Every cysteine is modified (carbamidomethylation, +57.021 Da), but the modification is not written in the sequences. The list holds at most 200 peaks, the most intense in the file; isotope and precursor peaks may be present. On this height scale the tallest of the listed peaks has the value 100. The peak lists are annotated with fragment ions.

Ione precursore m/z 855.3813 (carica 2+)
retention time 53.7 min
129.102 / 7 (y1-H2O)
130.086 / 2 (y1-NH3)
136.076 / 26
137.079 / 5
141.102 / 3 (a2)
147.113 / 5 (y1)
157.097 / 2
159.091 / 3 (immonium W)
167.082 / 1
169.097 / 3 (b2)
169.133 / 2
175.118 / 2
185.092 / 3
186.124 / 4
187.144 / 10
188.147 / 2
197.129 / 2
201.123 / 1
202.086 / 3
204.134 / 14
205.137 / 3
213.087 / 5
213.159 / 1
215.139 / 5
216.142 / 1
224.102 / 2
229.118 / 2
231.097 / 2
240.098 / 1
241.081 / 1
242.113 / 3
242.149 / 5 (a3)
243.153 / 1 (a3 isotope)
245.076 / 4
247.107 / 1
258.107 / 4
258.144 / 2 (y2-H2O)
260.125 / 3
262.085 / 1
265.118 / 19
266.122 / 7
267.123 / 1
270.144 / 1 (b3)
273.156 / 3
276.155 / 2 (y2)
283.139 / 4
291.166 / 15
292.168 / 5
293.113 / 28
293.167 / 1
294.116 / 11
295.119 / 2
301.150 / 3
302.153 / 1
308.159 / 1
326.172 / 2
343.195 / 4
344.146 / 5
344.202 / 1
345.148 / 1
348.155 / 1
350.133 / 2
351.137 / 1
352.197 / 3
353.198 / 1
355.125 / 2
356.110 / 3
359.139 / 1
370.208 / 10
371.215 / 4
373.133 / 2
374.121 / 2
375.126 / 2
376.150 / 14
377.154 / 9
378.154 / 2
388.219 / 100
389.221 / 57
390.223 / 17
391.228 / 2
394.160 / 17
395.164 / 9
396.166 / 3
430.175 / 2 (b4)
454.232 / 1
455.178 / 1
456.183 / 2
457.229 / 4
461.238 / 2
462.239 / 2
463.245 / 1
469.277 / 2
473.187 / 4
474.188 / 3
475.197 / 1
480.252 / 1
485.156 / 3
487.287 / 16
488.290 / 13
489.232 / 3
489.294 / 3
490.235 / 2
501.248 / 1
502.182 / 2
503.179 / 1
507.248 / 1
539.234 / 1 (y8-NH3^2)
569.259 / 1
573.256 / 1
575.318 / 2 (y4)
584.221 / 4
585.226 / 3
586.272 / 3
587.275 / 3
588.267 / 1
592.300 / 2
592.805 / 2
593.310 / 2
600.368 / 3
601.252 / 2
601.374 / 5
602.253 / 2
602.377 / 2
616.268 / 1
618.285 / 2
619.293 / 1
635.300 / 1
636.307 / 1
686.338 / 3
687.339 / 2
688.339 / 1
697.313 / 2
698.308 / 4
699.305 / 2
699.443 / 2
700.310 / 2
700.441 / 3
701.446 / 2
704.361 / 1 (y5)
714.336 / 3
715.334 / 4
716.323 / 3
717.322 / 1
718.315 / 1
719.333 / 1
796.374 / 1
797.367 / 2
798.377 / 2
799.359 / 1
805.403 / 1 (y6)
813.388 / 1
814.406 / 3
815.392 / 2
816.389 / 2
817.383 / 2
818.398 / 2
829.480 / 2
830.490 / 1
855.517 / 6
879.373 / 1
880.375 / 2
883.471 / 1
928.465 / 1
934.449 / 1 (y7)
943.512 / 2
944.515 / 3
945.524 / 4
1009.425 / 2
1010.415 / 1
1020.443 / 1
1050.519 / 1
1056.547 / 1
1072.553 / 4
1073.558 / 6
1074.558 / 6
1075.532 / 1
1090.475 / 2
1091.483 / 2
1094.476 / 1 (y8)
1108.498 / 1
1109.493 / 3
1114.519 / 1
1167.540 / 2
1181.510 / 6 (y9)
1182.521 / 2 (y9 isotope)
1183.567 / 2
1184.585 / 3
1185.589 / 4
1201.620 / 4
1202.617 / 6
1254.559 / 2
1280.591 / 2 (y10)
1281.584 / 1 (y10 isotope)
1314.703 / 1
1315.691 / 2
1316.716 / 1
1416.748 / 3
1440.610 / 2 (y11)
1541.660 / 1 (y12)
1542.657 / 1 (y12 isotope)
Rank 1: APTCVSCETEWIEK
ID confidence: highly likely
Close rivals: none
Calculated mass: 1708.7437 Da; Precursor error: +2.6 ppm; Cleavages seen: 11 of 13; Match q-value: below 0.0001; Organism: Phaeocystis antarctica; Measured neutral mass: 1708.748 Da; Order not fixed by the main ion series: A1-P2, W11-I12
Probable second peptide in the scan: YETLQEDEVIVPSGK, 2+, precursor 853.93. Ions: 204.134 = y2, 291.166 = y3, 293.113 = b2, 388.219 = y4, 394.160 = b3, 487.287 = y5, 507.248 = b4, 600.368 = y6, 635.300 = b5, 699.443 = y7, 879.373 = b7, 943.512 = y9, 1072.553 = y10

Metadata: Material from Phaeocystis antarctica was analysed. Digestion: trypsin. Measurements were performed with Q Exactive as the instrument.